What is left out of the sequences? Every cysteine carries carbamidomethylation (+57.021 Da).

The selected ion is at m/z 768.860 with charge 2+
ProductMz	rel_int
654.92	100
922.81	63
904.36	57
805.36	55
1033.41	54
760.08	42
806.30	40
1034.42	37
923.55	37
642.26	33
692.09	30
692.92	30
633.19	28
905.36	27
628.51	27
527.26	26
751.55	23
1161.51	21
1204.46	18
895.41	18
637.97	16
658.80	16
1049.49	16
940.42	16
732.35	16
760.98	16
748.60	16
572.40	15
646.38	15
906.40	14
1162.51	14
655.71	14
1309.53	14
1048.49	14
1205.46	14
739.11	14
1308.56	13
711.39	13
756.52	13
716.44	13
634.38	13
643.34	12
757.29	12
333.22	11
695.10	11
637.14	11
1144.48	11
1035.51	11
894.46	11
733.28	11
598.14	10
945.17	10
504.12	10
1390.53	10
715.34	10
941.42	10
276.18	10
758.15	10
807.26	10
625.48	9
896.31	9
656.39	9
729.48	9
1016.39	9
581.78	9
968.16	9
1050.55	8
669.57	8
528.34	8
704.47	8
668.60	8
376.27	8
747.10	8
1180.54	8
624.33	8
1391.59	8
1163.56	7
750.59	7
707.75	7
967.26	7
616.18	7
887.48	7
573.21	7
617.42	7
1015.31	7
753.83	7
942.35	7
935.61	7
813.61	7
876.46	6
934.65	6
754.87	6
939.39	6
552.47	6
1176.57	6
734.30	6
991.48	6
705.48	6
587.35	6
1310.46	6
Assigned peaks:
ion	m/z
y2	333.22
y4	527.26
y5	642.26
y6	805.36
y7	904.36
y8	1033.41
y9	1161.51
y10	1308.56
y10++	654.92
y11++	711.39
b3	376.27
b4	504.12
b5	633.19
b6	732.35
b7	895.41
b10	1204.46
b11	1390.53
y5-H2O	624.33
y7-NH3	887.48
y8-NH3	1016.39
y9-NH3	1144.48
b5-NH3	616.18
b6-NH3	715.34
b9-H2O	1049.49
a10	1176.57
parent-H2O++	760.08
y4 13C	528.34
b5 13C	634.38
y5 13C	643.34
b7 13C	896.31
y7 13C	905.36
y8 13C	1034.42
b9-H2O 13C	1050.55
y9 13C	1162.51
b10 13C	1205.46
b11 13C	1391.59
Candidate: DIFQEVYDGHWK (confident)
Mods: none
Chemical formula: C72H97N17O21
Calculated mass: 1535.7045 Da
Intensity explained: 49%
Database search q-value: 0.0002
Measured neutral mass: 1535.705 Da
Order not fixed by the main ion series: G9-H10

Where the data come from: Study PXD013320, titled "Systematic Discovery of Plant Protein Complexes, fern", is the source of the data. The specimen is from Ceratopteris richardii. The sample: run type: fraction series; material: frond extract; extract: native extract, size exclusion chromatography. For digestion, trypsin was used. These spectra were measured on Orbitrap Fusion. Fragment masses are of low resolution, good to about 0.5 m/z.